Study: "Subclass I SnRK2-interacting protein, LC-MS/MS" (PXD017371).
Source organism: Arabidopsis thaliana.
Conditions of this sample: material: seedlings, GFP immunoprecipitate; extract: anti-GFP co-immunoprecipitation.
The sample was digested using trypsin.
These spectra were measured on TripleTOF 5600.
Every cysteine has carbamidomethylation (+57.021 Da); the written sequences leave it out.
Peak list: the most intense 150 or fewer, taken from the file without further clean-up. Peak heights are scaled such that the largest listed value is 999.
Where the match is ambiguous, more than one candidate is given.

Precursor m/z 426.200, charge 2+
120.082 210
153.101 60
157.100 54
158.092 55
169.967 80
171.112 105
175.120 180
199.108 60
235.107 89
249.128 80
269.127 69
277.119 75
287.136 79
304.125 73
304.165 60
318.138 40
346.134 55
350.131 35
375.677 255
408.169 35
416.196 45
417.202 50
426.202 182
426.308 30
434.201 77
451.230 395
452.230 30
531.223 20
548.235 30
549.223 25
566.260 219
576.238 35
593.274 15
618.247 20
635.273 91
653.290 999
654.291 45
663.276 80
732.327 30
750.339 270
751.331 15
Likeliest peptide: TPSDFER
Match probability: 0.99
PTMs: none; Formula: C36H54N10O14; Monoisotopic mass: 850.3821 Da; Matched intensity: 79%; Bond coverage: 6 of 6; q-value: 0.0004; Neutral mass: 850.385 Da; Order not shown by the fragments: none
Marked peaks:
* 653.290 = y5
* 451.230 = y3
* 750.339 = y6
* 375.677 = y6²⁺
* 566.260 = y4
* 120.082 = immonium F
* 426.202 = parent²⁺
* 175.120 = y1
* 171.112 = a2
* 635.273 = y5-H2O
* 287.136 = y2-NH3
* 434.201 = y3-NH3
* 277.119 = int FE
* 199.108 = b2
* 304.165 = y2
* 158.092 = y1-NH3
* 654.291 = y5 isotope
* 318.138 = y5-H2O²⁺
* 452.230 = y3 isotope
* 548.235 = b5
* 732.327 = y6-H2O
* 549.223 = y4-NH3